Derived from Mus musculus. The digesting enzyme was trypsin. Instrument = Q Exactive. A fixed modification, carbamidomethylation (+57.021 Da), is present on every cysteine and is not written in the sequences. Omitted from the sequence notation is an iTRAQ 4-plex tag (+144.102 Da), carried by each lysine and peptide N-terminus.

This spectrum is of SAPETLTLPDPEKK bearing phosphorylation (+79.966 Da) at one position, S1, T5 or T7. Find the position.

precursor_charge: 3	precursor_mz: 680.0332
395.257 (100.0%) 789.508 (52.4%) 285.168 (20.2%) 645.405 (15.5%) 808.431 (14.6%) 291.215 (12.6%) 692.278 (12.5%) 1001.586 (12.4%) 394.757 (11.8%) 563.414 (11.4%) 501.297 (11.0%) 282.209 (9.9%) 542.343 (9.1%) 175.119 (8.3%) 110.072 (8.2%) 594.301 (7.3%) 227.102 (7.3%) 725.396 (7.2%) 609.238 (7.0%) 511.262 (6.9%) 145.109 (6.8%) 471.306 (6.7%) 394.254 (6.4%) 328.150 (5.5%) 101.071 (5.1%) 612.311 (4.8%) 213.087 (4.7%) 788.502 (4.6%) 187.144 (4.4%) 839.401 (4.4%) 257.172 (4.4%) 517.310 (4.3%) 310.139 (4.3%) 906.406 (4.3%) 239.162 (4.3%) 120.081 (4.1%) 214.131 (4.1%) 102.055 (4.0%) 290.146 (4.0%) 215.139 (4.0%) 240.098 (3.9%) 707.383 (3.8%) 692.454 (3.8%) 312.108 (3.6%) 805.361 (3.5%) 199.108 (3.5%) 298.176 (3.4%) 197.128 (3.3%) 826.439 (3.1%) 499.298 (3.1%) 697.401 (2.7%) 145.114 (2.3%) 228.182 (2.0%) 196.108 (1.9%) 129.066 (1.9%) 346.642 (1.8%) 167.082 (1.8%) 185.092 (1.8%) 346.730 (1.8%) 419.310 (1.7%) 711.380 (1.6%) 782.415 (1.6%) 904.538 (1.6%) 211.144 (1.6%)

S1 bears the modification, and the peptide is S(+79.97)APETLTLPDPEKK. Compatible with b(1) at 312.108 and b(4) at 609.238: S1. Not compatible: T5. The modification must be on S1, not on T7, to fit b(1) at 312.108 and b(4) at 609.238.

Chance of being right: 0.99
Ions assigned: 102.055 -> imm E, 145.109 -> intact tag, 185.092 -> internal PD-CO, 187.144 -> internal TL-CO, 197.128 -> internal TL-H2O, 199.108 -> internal PE-CO, 211.144 -> internal LP, 213.087 -> internal PD, 215.139 -> internal TL, 227.102 -> internal PE, 282.209 -> y(2)++, 285.168 -> b(2)-H3PO4, 291.215 -> y(1), 310.139 -> internal PDP, 312.108 -> b(1), 328.150 -> internal PET, 346.730 -> y(3)++, 395.257 -> y(4)++, 499.298 -> internal PEK, 501.297 -> y(6)++, 511.262 -> b(4)-H3PO4, 563.414 -> y(2), 609.238 -> b(4), 612.311 -> b(5)-H3PO4, 692.278 -> b(5)-H2O, 692.454 -> y(3), 711.380 -> internal PDPEK, 725.396 -> b(6)-H3PO4, 789.508 -> y(4), 805.361 -> b(6)-H2O, 826.439 -> b(7)-H3PO4, 904.538 -> y(5), 906.406 -> b(7)-H2O, 1001.586 -> y(6)